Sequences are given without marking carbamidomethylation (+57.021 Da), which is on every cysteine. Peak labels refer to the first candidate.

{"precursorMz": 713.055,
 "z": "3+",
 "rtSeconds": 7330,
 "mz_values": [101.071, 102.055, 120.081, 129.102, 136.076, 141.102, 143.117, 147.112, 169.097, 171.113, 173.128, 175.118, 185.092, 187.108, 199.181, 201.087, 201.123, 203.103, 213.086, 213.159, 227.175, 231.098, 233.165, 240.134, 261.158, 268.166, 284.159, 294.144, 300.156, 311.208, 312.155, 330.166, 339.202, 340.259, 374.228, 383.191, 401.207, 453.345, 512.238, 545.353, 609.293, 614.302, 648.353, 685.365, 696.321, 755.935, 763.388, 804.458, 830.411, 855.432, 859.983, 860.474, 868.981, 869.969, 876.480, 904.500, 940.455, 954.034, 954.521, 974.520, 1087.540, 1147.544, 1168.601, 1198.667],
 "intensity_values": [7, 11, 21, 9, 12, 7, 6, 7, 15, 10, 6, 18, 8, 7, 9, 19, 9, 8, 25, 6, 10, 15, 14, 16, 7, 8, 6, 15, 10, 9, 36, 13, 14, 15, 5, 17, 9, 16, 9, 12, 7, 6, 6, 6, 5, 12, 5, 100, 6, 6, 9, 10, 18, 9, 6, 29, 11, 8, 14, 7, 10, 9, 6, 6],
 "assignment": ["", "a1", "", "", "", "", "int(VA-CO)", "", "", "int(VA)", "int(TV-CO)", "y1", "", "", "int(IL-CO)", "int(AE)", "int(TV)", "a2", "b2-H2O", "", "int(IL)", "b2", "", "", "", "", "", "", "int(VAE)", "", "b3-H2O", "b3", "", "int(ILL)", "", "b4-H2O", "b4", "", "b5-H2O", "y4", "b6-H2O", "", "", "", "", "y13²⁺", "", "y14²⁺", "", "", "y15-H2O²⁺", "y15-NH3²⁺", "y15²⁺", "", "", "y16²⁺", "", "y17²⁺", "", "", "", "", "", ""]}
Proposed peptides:
- ETVAEPPEVADILLDLTRR: high
Mods: none | Chemical formula: C93H157N25O32 | Monoisotopic mass: 2136.1426 Da | Intensity explained: 59% | Bond coverage: 7 of 18 | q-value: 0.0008

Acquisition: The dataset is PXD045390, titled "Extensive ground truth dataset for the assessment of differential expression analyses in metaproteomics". Enzyme used for proteolysis: trypsin. Spectra were acquired by HCD fragmentation; the instrument was Orbitrap Exploris 480.